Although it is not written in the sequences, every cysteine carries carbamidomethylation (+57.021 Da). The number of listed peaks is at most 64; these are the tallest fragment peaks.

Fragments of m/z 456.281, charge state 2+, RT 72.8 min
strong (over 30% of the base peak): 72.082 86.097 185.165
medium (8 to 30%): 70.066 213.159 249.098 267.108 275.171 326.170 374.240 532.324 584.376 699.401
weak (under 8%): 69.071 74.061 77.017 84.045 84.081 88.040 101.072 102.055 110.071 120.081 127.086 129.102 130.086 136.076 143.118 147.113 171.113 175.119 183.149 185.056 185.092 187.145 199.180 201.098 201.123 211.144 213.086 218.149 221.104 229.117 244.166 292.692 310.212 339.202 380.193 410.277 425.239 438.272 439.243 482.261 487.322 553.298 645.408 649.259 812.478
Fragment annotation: 147.113: y1 +K; 218.149: y2 +A; 275.171: y3 +G; 374.240: y4 +V; 487.322: y5 +L; 244.166: y5++; 584.376: y6 +P; 292.692: y6++; 699.401: y7 +D; 213.159: b2 +VI; 425.239: b4 +DP; 129.102: y1-H2O; 130.086: y1-NH3; 201.123: y2-NH3; 185.165: a2; 183.149: internal-PL-CO; 185.092: internal-DP-CO; 211.144: internal-PL; 213.086: internal-DP; 229.117: internal-ID; 310.212: internal-PLV; 326.170: internal-IDP; 438.272: internal-PLVGA; 70.066: immonium P; 72.082: immonium V; 84.081: immonium K-NH3; 86.097: immonium L/I; 88.040: immonium D
Candidate peptides:
#1 VIDPLVGAK	0.99
Mods: none; Monoisotopic mass: 910.5488 Da; Bond coverage: 7 of 8; Taxon: Glycine max; Measured neutral mass: 910.547 Da

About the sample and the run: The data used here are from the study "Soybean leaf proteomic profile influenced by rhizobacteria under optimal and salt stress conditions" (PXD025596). Sample species: Glycine max. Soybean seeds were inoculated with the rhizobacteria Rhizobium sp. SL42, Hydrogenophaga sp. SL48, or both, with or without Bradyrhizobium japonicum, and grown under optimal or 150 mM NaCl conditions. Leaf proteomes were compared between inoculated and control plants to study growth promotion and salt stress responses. The sample: material: leaf; setting: growth chamber, vermiculite; time: 28 days after planting. Enzymatic digestion was performed using trypsin. Instrument used: Q Exactive HF.